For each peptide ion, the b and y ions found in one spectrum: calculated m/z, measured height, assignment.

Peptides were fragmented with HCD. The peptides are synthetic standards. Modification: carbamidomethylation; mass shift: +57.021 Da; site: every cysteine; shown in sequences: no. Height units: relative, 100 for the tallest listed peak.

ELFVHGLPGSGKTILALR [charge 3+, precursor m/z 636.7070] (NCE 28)
175.119	17	y1+
243.134	41	b2+
288.203	3	y2+
359.240	12	y3+
390.202	44	b3+
407.779	4	y7++
472.324	30	y4+
479.806	3	y9++
489.271	9	b4+
556.843	59	y11++
585.408	21	y5+
613.385	10	y12++
626.330	14	b5+
641.896	71	y13++
662.356	12	b13++
683.351	10	b6+
686.456	58	y6+
710.425	100	y14++
759.959	26	y15++
796.435	25	b7+
833.494	36	y16++
1112.679	24	y11+

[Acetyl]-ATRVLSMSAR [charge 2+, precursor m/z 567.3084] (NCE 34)
175.119	100	y1+
215.103	10	b2+
246.156	7	y2+
333.188	7	y3+
371.204	20	b3+
460.261	5	y8++
464.229	9	y4+
470.272	6	b4+
510.785	10	y9++
551.261	40	y5+
583.356	21	b5+
664.345	43	y6+
670.388	12	b6+
763.413	48	y7+
801.429	17	b7+
888.461	21	b8+
959.498	21	b9+

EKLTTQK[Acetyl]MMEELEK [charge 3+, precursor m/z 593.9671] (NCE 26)
147.113	12	y1+
258.145	13	b2+
276.155	8	y2+
371.229	6	b3+
389.239	9	y3+
389.686	7	y6++
436.248	20	b7++
455.206	2	y7++
472.277	7	b4+
518.282	16	y4+
540.259	20	y8++
604.289	4	y9++
647.325	39	y5+
654.812	3	y10++
701.383	17	b6+
761.878	3	y12++
778.365	100	y6+
871.488	10	b7+
909.406	83	y7+
1002.529	9	b8+
1079.511	27	y8+

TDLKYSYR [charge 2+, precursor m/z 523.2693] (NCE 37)
175.119	12	y1+
217.082	25	b2+
330.166	1	b3+
338.182	4	y2+
358.690	13	y5++
415.232	8	y6++
425.214	22	y3+
472.745	4	y7++
588.278	100	y4+
621.324	1	b5+
716.373	43	y5+
829.457	16	y6+
944.484	4	y7+

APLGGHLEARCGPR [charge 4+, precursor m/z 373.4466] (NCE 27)
169.097	5	b2+
175.119	2	y1+
272.172	1	y2+
320.168	1	y8+++
329.193	2	y3+
358.685	25	y6++
365.854	18	y9+++
384.861	12	y10+++
403.868	69	y11+++
423.206	21	y7++
441.563	68	y12+++
473.914	14	y13+++
479.748	37	y8++
489.224	2	y4+
548.277	6	y9++
576.788	14	y10++
605.299	100	y11++
610.304	2	b12++
661.841	28	y12++

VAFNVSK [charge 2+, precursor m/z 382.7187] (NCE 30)
147.113	33	y1+
171.113	35	b2+
234.145	50	y2+
333.213	29	y3+
432.224	13	b4+
447.256	26	y4+
594.325	91	y5+
665.362	100	y6+